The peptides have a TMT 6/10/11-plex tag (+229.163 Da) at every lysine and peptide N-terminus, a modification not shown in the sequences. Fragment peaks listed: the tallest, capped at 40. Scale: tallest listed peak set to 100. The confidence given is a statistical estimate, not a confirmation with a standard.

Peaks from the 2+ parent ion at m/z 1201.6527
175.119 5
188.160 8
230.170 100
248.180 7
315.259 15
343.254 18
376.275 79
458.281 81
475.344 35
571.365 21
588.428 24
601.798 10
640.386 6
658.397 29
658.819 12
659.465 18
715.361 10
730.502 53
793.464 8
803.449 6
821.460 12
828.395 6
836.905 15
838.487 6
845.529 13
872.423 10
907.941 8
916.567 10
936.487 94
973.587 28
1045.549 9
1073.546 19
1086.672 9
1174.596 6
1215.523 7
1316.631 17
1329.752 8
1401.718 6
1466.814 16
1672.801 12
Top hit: IDLSYDHENLGADAALVK (confident, 99%)
Elemental formula: C101[13C]8H174N24[15N]2O34
Monoisotopic mass: 2401.2895 Da
Intensity explained: 94%
Cleavages seen: 16 of 17
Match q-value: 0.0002
Order not fixed by the main ion series: E8-N9
Fragment assignments: 230.170 is intact tag, 315.259 is a1, 343.254 is b1, 376.275 is y1, 458.281 is b2, 475.344 is y2, 571.365 is b3, 588.428 is y3, 640.386 is b4-H2O, 658.397 is b4, 658.819 is b9++, 659.465 is y4, 715.361 is b10++, 730.502 is y5, 793.464 is a5, 803.449 is b5-H2O, 821.460 is b5, 828.395 is b13-NH3++, 836.905 is b13++, 845.529 is y6, 872.423 is b14++, 907.941 is b15++, 916.567 is y7, 936.487 is b6, 973.587 is y8, 1045.549 is a7, 1073.546 is b7, 1086.672 is y9, 1316.631 is b9, 1329.752 is y11, 1466.814 is y12, 1672.801 is b13

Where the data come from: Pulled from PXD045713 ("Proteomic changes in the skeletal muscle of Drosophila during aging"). Species: Drosophila melanogaster. Sample details: run type: fraction series; strain: w1118; material: thorax (skeletal muscle), male; mixed conditions: age 1 week and 8 weeks; fraction: 15. Digestion enzyme: trypsin. These are HCD spectra acquired on Orbitrap Fusion.